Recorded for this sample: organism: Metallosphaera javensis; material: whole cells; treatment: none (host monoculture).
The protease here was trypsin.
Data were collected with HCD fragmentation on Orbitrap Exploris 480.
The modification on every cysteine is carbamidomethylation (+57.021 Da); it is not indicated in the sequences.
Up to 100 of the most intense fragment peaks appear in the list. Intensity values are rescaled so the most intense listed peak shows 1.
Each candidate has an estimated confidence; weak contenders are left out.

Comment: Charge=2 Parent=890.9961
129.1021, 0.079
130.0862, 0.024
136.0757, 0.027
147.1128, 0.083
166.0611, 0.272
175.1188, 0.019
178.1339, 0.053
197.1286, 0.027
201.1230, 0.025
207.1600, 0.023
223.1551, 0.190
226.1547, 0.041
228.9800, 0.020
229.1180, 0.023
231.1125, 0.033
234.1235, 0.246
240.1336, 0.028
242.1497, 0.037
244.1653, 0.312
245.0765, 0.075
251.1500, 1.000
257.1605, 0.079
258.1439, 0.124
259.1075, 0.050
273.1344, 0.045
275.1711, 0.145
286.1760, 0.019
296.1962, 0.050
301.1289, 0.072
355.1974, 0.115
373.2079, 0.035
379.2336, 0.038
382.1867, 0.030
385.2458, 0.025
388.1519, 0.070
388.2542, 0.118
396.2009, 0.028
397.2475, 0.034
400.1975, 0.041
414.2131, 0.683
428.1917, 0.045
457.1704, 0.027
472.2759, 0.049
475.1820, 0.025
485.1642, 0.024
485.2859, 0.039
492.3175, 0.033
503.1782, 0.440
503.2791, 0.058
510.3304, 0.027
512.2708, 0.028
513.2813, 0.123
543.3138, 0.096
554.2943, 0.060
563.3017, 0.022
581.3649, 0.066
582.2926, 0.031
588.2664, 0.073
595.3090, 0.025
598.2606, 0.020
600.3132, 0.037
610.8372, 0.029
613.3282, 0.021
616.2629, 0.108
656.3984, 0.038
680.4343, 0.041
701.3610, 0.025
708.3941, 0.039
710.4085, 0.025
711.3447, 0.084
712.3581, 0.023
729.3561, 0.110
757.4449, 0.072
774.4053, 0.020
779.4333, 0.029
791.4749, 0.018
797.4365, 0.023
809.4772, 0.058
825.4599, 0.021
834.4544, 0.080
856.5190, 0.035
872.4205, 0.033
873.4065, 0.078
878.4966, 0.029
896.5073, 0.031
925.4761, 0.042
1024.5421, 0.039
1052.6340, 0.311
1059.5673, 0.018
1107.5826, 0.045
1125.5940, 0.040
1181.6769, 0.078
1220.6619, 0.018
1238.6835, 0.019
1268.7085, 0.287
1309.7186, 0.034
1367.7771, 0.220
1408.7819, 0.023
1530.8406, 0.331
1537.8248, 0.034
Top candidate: LHYVSEPVVTIAVEPK (confidence 99%)
Elemental formula: C83H133N19O24 | Calculated monoisotopic mass: 1779.9771 Da | Mass error: +0.3 ppm | Backbone bonds with an ion: 14 of 15 | Observed mass: 1779.978 Da | Stretches of unproven order: P7-V8
Interpreted peaks:
147.1128 → y1+
244.1653 → y2+
373.2079 → y3+
472.2759 → y4+
543.3138 → y5+
656.3984 → y6+
757.4449 → y7+
856.5190 → y8+
1052.6340 → y10+
1181.6769 → y11+
1268.7085 → y12+
1367.7771 → y13+
1530.8406 → y14+
834.4544 → y15++
251.1500 → b2+
414.2131 → b3+
513.2813 → b4+
600.3132 → b5+
729.3561 → b6+
925.4761 → b8+
1024.5421 → b9+
1125.5940 → b10+
563.3017 → b10++
1238.6835 → b11+
1309.7186 → b12+
1408.7819 → b13+
1537.8248 → b14+
129.1021 → y1-H2O+
130.0862 → y1-NH3+
226.1547 → y2-H2O+
355.1974 → y3-H2O+
396.2009 → b3-H2O+
711.3447 → b6-H2O+
1107.5826 → b10-H2O+
554.2943 → b10-H2O++
1220.6619 → b11-H2O+
610.8372 → b11-H2O++
223.1551 → a2+
485.2859 → a4+
701.3610 → a6+
197.1286 → internal-PV
201.1230 → internal-VT
229.1180 → internal-VE
273.1344 → internal-HY-CO
286.1760 → internal-TIA
296.1962 → internal-PVV
301.1289 → internal-HY
385.2458 → internal-VTIA
397.2475 → internal-PVVT
400.1975 → internal-HYV
510.3304 → internal-PVVTI
581.3649 → internal-PVVTIA
136.0757 → imm(Y)